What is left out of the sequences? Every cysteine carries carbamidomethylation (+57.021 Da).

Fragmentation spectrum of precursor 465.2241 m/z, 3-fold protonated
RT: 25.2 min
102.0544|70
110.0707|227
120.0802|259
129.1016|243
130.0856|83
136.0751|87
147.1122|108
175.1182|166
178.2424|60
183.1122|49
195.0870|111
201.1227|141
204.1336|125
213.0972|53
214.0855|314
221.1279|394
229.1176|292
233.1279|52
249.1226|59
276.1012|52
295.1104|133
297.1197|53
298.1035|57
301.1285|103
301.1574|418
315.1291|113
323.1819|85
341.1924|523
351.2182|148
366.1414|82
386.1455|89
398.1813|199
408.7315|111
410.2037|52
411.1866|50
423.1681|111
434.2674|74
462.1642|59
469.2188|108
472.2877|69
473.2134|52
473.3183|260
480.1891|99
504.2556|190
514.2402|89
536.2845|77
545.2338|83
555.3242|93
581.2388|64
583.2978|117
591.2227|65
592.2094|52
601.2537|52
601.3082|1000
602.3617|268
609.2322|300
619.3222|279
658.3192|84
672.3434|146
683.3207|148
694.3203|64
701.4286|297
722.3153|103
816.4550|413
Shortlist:
- FM[Oxidation]QGELAPYHGK (confidence 99%)
Modified residues: oxidation on M2; Theoretical neutral mass: 1392.6496 Da; Error: +0.6 ppm; Matched intensity: 55%; Bonds covered: 10 of 11; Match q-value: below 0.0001; Observed mass: 1392.650 Da; Order not shown by the fragments: F1-M2
Identified fragments: {"147.1122": "y(1)", "204.1336": "y(2)", "341.1924": "y(3)", "504.2556": "y(4)", "601.3082": "y(5)", "301.1574": "y(5)++", "672.3434": "y(6)", "295.1104": "b(2)", "423.1681": "b(3)", "480.1891": "b(4)", "609.2322": "b(5)", "722.3153": "b(6)", "129.1016": "y(1)-H2O", "130.0856": "y(1)-NH3", "323.1819": "y(3)-H2O", "545.2338": "b(5)-CH4SO", "591.2227": "b(5)-H2O", "592.2094": "b(5)-NH3", "658.3192": "b(6)-CH4SO", "581.2388": "a(5)", "694.3203": "a(6)", "195.0870": "HG internal", "276.1012": "M[Oxidation]Q internal", "297.1197": "QGE-H2O internal", "301.1285": "YH internal", "315.1291": "QGE internal", "398.1813": "PYH internal", "462.1642": "M[Oxidation]QGE internal", "469.2188": "APYH internal", "102.0544": "Imm-E", "110.0707": "Imm-H", "120.0802": "Imm-F", "136.0751": "Imm-Y"}
Likely co-fragmented peptide: IDVEGLKR/2 at m/z 465.27, with y(1) 175.1182, b(2) 229.1176, y(4) 473.3183, y(5) 602.3617, y(6) 701.4286, y(7) 816.4550

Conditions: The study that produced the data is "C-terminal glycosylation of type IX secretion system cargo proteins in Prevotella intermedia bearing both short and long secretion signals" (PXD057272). The biological material was derived from Prevotella intermedia ATCC 25611 = DSM 20706. The sample: strain: ATCC 25611; medium: brain-heart infusion and tryptic soy broth with hemin, vitamin K and cysteine; time: 24 h growth. Peptides were produced with trypsin as the protease. Instrument for these spectra: Orbitrap Fusion Lumos.